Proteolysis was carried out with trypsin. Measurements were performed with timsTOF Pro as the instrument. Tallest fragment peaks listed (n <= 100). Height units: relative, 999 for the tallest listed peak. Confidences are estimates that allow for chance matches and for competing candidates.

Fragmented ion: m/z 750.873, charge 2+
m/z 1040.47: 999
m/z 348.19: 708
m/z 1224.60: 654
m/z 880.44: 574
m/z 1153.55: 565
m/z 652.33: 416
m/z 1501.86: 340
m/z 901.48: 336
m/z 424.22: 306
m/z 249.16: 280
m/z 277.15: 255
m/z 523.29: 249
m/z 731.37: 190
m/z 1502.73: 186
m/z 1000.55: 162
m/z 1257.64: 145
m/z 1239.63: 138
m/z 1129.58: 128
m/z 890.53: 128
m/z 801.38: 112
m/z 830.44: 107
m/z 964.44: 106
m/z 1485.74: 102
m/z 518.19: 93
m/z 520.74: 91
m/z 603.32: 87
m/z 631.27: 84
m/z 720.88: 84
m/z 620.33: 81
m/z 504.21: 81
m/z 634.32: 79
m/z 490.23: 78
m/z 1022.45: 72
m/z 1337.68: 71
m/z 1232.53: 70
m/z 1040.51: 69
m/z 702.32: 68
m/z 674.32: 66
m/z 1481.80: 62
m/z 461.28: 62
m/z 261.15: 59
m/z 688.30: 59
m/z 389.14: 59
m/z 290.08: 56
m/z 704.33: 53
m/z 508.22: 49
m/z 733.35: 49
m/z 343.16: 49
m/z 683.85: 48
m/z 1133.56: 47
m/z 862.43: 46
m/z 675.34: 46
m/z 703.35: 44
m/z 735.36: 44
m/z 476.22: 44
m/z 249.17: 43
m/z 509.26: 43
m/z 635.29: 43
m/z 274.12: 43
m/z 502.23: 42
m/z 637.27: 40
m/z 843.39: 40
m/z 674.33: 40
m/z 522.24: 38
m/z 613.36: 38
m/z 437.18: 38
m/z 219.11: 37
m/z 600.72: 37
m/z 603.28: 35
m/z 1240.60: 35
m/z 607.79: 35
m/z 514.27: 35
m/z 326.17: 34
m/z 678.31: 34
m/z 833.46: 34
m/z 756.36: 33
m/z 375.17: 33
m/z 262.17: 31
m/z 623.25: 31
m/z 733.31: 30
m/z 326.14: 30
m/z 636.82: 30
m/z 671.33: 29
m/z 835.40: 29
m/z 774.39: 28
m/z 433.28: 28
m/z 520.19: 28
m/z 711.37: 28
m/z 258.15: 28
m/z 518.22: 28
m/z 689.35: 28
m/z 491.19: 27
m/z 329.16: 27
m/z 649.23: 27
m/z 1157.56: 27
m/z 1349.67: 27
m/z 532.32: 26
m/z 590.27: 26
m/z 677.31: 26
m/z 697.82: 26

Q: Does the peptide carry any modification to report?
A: Yes, record carbamidomethylation on C5.

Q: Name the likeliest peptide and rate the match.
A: YLALC[+57.0215]EVEVYGGK 99%

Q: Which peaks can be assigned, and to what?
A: y3 (261.15); y4 (424.22); y5 (523.29); y6 (652.33); y8 (880.44); y9 (1040.47); y9++ (520.74); y10 (1153.55); y11 (1224.60); y12 (1337.68); b2 (277.15); b3 (348.19); b4 (461.28); b10 (1240.60); y6-H2O (634.32); y6-NH3 (635.29); y8-H2O (862.43); y9-H2O (1022.45); a2 (249.16); a4 (433.28); internal C[+57.0215]E (290.08); internal C[+57.0215]EVE (518.19)